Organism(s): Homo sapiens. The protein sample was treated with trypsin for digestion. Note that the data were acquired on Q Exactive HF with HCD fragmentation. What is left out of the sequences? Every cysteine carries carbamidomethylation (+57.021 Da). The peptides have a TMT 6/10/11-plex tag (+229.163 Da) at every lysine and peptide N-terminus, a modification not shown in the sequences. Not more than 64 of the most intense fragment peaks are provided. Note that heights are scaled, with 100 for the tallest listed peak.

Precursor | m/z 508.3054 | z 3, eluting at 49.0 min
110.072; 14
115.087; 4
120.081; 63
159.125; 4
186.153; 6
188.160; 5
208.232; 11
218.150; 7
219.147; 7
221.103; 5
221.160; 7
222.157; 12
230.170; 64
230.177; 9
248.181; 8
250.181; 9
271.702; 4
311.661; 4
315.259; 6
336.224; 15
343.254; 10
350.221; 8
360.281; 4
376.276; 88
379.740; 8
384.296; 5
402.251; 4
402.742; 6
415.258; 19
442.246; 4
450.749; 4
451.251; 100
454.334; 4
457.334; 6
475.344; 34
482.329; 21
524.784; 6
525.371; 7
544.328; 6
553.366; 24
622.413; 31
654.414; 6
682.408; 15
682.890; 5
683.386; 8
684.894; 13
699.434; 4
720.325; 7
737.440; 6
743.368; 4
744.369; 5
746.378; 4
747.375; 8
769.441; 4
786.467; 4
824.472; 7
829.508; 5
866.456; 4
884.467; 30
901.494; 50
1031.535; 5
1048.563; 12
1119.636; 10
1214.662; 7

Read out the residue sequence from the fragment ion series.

The precursor at m/z 508.3054, charge 3+, has a neutral mass of 1521.894 Da.

y series read C-terminus first; origin at water plus a proton (19.018):
y1 376.276: +357.258 = K(+229.16)
y2 475.344: +99.068 = V
y3 622.413: +147.069 = F
y4 737.440: +115.027 = D
y5 824.472: +87.032 = S
Mass difference, last y ion to MH+: 698.43 = a gap of unknown composition

b series (read from the N-terminus; start 1.007, a proton):
b1 343.254: +342.247 = L/I with the terminal +229.16
b(n) 699.434: +356.180 = a gap of unknown composition
b(n) 786.467: +87.033 = S
b(n) 901.494: +115.027 = D
b(n) 1048.563: +147.069 = F
Gap between the last b ion and the whole peptide (MH+, less water): 456.33 = a gap that may be K(+229.16) + V (this step gives no order)

Reading, N- to C-terminus: L(356.180 Da)SDFVK (unresolved stretches are given as masses). Read L as L or I.

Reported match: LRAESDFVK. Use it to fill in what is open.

Gap 356.180 -> RAE (356.181)
The peptide's calculated mass is 1521.892 Da.

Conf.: firm
Peaks accounted for: y1 +K 376.28; y2 +V 475.34; y3 +F 622.41; y4 +D 737.44; y5 +S 824.47; b1 +L 343.25; b2++ +R 250.18; b4 +AE 699.43; b4++ 350.22; b5 +S 786.47; b6 +D 901.49; b6++ 451.25; b7 +F 1048.56; b7++ 524.78; y2-H2O 457.33; b2-NH3 482.33; b3-NH3 553.37; b4-NH3 682.41; b5-NH3 769.44; b6-NH3 884.47; b6-H2O++ 442.25; b7-NH3 1031.54; a1 315.26; Imm-F 120.08; whole tag 230.17